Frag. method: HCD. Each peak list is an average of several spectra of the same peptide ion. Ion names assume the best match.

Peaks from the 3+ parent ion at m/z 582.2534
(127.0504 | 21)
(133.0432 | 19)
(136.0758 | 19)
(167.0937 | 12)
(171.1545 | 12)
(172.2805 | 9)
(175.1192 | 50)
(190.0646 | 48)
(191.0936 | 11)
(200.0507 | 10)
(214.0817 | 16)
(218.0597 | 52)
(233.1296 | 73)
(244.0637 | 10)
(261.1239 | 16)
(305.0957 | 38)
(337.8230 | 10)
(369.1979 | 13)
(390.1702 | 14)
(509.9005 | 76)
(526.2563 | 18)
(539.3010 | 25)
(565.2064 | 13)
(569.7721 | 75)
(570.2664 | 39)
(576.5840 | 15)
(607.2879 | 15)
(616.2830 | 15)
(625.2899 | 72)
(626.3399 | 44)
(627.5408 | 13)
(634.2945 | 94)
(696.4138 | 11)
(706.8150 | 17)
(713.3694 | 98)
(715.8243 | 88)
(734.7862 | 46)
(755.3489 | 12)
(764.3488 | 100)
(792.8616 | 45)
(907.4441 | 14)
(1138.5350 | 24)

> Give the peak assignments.
175.1192,y1
369.1979,y3
539.3010,y5
626.3399,y6
713.3694,y7
907.4441,y9
526.2563,y11(2+)
1138.5350,y12
569.7721,y12(2+)
634.2945,y13(2+)
715.8243,y14(2+)
764.3488,y15(2+)
509.9005,y15(3+)
792.8616,y16(2+)
218.0597,b2
233.1296,y4-17(2+)
625.2899,y13-18(2+)
706.8150,y14-18(2+)
755.3489,y15-18(2+)
200.0507,b2-18
133.0432,a1
190.0646,a2
576.5840,p-17(3+)
261.1239,int PY
390.1702,int PYE
136.0758,immonium Y
570.2664,y12(2+) M+1

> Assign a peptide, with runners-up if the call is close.
1. C(cam)GPYESGSGHSSGLGHR [99%]